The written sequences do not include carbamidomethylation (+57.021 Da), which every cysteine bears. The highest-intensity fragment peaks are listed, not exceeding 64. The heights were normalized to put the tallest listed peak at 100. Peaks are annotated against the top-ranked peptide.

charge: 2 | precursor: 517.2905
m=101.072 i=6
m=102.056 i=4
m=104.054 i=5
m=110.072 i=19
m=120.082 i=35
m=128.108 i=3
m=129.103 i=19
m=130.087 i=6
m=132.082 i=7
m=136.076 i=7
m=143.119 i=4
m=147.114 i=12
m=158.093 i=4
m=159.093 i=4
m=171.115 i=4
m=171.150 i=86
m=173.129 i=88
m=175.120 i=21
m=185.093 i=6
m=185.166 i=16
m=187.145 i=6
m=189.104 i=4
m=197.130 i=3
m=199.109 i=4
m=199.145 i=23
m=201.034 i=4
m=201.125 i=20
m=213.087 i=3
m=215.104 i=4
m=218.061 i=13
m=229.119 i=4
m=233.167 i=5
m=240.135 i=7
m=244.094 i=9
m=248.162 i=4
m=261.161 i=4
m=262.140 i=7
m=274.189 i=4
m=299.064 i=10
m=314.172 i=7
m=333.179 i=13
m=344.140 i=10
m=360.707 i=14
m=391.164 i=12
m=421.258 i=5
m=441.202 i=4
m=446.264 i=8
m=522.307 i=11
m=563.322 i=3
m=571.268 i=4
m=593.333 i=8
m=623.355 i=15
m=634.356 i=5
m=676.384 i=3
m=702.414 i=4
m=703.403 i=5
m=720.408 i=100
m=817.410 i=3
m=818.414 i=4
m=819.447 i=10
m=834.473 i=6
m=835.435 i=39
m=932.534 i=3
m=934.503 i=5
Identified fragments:
175.120: y1
274.189: y2
421.258: y3
522.307: y4
623.355: y5
720.408: y6
360.707: y6^2
835.435: y7
934.503: y8
199.145: b2
314.172: b3
158.093: y1-17
818.414: y7-17
171.150: a2
171.115: internal-PT-28
185.093: internal-DP-28
199.109: internal-PT
213.087: internal-DP
215.104: internal-VD
120.082: F immonium
Potential peptides:
1) VVDPTTFVR: confident, 99%
PTMs: none
Monoisotopic mass: 1032.5604 Da
Error: +5.8 ppm
Backbone bonds with an ion: 8 of 8
Protein match: Probable electron transfer flavoprotein subunit alpha (CAALFM_C604560WA, A0A1D8PQF9)
Measured neutral mass: 1032.566 Da

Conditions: Biological source: Candida albicans. enzyme=trypsin. Mass spectrometer: LTQ Orbitrap Elite. Fragmentation method: HCD.